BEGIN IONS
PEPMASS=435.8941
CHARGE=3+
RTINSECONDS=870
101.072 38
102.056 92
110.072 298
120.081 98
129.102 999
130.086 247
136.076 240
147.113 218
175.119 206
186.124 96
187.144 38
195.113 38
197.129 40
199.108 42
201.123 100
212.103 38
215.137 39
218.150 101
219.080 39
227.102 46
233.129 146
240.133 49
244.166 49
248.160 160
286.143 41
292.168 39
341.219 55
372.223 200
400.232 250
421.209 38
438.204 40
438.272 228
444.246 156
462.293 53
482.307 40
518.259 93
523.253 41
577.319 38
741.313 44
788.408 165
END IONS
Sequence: PYKEPNDTLTK (confidence 99%)
Modified residues: none; Molecular formula: C58H92N14O20; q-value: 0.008; Organism: Phaeodactylum tricornutum; Stretches of unproven order: P1-K3, P5-N6, T8-L9
Peak annotations: imm. E (102.056) | y1-H2O (129.102) | y1-NH3 (130.086) | imm. Y (136.076) | y1 (147.113) | b3^2+ (195.113) | a2 (233.129) | y2 (248.160) | internal YKE (421.209) | y4 (462.293) | b4 (518.259) | y5 (577.319) | y7 (788.408)

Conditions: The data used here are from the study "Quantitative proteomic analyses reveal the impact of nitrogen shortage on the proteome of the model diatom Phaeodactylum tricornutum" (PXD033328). Sample origin: Phaeodactylum tricornutum. The sample: strain: Pt1 CCMP2561; material: cells; time: 7 days. The enzyme used for digestion was trypsin. Spectra were acquired by HCD fragmentation; the instrument was Q Exactive HF.